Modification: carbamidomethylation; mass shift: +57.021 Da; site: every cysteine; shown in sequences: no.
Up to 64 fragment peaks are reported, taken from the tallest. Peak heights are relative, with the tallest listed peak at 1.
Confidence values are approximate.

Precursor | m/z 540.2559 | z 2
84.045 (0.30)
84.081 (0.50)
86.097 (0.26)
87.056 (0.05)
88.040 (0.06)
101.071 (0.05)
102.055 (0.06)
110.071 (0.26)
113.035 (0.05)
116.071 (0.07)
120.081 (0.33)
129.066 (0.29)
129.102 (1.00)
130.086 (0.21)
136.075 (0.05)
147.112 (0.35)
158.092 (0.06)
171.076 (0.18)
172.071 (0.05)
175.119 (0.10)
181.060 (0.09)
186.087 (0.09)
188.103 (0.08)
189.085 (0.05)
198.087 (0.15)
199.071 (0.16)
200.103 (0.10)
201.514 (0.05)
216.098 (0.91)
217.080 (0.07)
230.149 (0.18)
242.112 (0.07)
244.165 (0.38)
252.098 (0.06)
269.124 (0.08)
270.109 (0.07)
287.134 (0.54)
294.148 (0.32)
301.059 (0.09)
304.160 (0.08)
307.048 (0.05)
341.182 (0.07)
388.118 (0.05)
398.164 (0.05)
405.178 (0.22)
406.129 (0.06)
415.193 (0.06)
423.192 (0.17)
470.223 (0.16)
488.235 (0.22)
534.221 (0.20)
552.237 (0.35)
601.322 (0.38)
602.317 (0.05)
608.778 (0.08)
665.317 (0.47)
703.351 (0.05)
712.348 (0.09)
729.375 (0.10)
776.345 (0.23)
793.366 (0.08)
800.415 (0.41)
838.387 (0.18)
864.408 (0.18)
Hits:
  TNAQIEEM[Oxidation]K | confident, 99%
Formula: C43H74N12O18S | Monoisotopic mass: 1078.4965 Da | Error: +0.7 ppm | Bond coverage: 7 of 8 | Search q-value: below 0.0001 | From protein: Annexin (MEDL_9613, A0A8S3QEI1) | Precursor neutral mass: 1078.497 Da | Order not fixed by the main ion series: T1-N2
Labelled peaks: 84.045 imm E-H2O, 84.081 imm K-NH3, 86.097 imm L/I, 87.056 imm N, 101.071 imm Q, 102.055 imm E, 129.102 y1-H2O, 130.086 y1-NH3, 147.112 y1, 158.092 internal-NA-CO, 186.087 internal-NA, 188.103 a2, 198.087 b2-H2O, 199.071 b2-NH3, 200.103 internal-AQ, 216.098 b2, 230.149 y2-CH4SO, 269.124 b3-H2O, 270.109 b3-NH3, 287.134 b3, 294.148 y2, 388.118 internal-EEM[Oxidation]-H2O, 398.164 b4-NH3, 405.178 y3-H2O, 406.129 internal-EEM[Oxidation], 415.193 b4, 423.192 y3, 488.235 y4-CH4SO, 534.221 y4-H2O, 552.237 y4, 601.322 y5-CH4SO, 665.317 y5, 729.375 y6-CH4SO, 776.345 y6-NH3, 793.366 y6, 800.415 y7-CH4SO, 864.408 y7

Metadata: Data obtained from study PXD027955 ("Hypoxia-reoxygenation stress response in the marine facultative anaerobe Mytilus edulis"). Origin (species): Mytilus edulis. Recorded for this sample: material: digestive gland mitochondria; extract: phosphoprotein enrichment; treatment: normoxic control. Cleaved with trypsin. The instrument in this experiment was Q Exactive.